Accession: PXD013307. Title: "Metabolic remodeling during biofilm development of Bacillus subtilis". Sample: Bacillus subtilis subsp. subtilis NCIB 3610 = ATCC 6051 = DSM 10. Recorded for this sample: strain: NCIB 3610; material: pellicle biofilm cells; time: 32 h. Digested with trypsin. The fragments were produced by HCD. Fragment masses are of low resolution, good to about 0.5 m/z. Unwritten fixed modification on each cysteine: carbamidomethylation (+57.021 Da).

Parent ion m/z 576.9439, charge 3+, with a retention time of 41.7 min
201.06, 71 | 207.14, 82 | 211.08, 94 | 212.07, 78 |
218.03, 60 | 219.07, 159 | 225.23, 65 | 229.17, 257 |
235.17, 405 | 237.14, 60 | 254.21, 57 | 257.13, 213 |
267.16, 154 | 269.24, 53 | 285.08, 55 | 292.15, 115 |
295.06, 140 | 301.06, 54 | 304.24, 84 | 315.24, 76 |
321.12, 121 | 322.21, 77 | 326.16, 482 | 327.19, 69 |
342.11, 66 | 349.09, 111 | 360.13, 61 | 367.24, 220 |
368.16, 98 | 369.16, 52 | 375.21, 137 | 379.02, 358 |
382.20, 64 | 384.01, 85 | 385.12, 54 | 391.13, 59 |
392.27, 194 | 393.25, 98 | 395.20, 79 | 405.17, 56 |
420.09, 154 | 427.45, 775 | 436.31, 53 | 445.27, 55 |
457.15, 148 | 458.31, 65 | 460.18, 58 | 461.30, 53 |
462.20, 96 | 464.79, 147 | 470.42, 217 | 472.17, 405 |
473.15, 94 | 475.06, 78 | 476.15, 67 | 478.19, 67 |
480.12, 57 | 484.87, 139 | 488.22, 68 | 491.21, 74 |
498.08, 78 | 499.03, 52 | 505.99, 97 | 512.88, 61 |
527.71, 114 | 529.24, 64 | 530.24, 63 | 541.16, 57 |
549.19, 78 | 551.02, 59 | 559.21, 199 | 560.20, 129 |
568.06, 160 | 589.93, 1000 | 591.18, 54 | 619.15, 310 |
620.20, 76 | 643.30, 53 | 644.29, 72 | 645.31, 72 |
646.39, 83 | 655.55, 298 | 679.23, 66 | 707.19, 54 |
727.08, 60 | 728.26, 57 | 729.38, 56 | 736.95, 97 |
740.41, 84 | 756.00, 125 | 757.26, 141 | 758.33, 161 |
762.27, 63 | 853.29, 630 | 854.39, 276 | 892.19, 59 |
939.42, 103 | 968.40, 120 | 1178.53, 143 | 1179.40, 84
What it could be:
* AGGAYMPLDPHFPAER, probability 99%
Modifications: none | Calculated mass: 1727.8090 Da | Share of listed intensity explained: 41% | Cleavages seen: 10 of 15 | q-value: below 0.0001 | Measured neutral mass: 1727.810 Da | Order not fixed by the main ion series: A1-A4, A14-R16
Fragment assignments: 589.93 [y10^2], 427.45 [y7^2], 853.29 [y7], 472.17 [y4], 379.02 [y6^2], 619.15 [y5], 655.55 [y11^2], 854.39 [y7 isotope], 257.13 [b4], 420.09 [b5], 1178.53 [y10], 484.87 [y8^2], 375.21 [y3], 968.40 [y8], 736.95 [y12^2], 473.15 [y4 isotope], 1179.40 [y10 isotope], 646.39 [y11-H2O^2], 620.20 [y5 isotope], 541.16 [y9^2]